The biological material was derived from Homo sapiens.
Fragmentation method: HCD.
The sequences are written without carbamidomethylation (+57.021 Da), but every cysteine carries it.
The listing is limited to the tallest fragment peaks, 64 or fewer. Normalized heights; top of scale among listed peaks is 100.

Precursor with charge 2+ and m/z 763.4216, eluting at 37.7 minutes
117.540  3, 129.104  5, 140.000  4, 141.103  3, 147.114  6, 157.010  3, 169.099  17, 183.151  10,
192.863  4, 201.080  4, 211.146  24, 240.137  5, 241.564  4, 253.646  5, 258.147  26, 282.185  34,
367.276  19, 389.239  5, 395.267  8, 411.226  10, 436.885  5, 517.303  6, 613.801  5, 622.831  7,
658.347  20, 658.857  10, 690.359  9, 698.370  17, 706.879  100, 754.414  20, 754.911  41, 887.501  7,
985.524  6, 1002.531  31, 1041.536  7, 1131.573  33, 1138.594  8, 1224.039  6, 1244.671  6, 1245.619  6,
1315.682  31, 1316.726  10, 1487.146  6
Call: LPALEN(+0.98)NKEQIQK
ID confidence: 0.45
Next best: LPALENNKEQIQ(+0.98)K (prob. 0.30); LPALENNKEQ(+0.98)IQK (prob. 0.20)
Positional isomers that this scan does not fully resolve.
Protein's organism: Homo sapiens
Ion assignments under the best match:
117.540  3 "?", 129.104  5 "y1-H2O+", 140.000  4 "?", 141.103  3 "internal PA-CO", 147.114  6 "y1+", 157.010  3 "?", 169.099  17 "internal PA", 183.151  10 "a2+",
192.863  4 "?", 201.080  4 "?", 211.146  24 "b2+", 240.137  5 "?", 241.564  4 "?", 253.646  5 "?", 258.147  26 "y2-NH3+", 282.185  34 "b3+",
367.276  19 "a4+", 389.239  5 "?", 395.267  8 "b4+", 411.226  10 "internal PALE", 436.885  5 "?", 517.303  6 "?", 613.801  5 "?", 622.831  7 "y10++",
658.347  20 "y11++", 658.857  10 "?", 690.359  9 "b12++", 698.370  17 "y12-NH3++", 706.879  100 "y12++", 754.414  20 "precursor-H2O++", 754.911  41 "precursor-NH3++", 887.501  7 "y7+",
985.524  6 "?", 1002.531  31 "y8+", 1041.536  7 "?", 1131.573  33 "y9+", 1138.594  8 "b10+", 1224.039  6 "?", 1244.671  6 "y10+", 1245.619  6 "?",
1315.682  31 "y11+", 1316.726  10 "?", 1487.146  6 "?"